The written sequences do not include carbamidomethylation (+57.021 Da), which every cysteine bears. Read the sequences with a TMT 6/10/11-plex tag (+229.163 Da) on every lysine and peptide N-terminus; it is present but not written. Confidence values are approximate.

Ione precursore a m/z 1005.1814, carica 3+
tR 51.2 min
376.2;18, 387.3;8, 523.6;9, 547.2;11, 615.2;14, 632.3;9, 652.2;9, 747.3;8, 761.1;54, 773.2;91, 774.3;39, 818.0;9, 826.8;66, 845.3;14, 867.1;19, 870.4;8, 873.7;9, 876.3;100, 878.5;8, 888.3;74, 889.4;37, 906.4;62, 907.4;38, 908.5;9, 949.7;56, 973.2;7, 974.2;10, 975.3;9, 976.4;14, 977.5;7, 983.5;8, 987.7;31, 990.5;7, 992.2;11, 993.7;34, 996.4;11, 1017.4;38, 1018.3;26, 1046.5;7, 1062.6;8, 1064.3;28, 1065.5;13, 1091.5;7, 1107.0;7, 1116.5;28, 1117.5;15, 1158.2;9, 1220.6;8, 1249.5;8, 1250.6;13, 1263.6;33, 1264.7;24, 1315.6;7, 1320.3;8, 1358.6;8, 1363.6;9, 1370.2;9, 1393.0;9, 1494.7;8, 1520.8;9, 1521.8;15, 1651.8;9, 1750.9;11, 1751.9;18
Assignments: y1 376.2, y5(2+) 387.3, y3 547.2, y9(2+) 632.3, y11(2+) 747.3, b13(2+) 761.1, y5 773.2, y5 13C 774.3, b14(2+) 826.8, y13-H2O(2+) 845.3, y6-H2O 870.4, b15(2+) 876.3, a6 878.5, y6 888.3, y6 13C 889.4, b6 906.4, b6 13C 907.4, b16(2+) 949.7, y7 1017.4, y7 13C 1018.3, b8-H2O 1046.5, b8 1064.3, b8 13C 1065.5, y8 1116.5, y8 13C 1117.5, b10 1249.5, y9 1263.6, y9 13C 1264.7, b13 1520.8, b14 1651.8, b15 1750.9
Candidate: FTVDTISAGQGDVMVFVEDPEGNK, confident
Modified residues: only the fixed ones; Elemental formula: C127[13C]8H211N29[15N]2O44S; Calculated monoisotopic mass: 3012.5156 Da; Precursor mass error: +2.2 ppm; Bonds covered: 12 of 23; Protein: Filamin-B (FLNB, O75369); Protein positions: 277-300; Organism: Homo sapiens

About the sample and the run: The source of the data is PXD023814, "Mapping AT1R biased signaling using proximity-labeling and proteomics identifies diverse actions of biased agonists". Taxonomy: Homo sapiens. Experimental condition: material: cells (streptavidin-enriched proximity-labeled proteins); genotype: doxycycline-inducible AT1R-APEX overexpression; extract: biotin-streptavidin enrichment; method: TMT multiplexed labeling, Orbitrap. Protease for the digest: trypsin. The fragmentation method was CID. Low-resolution MS/MS; allow 0.5 m/z on fragment masses.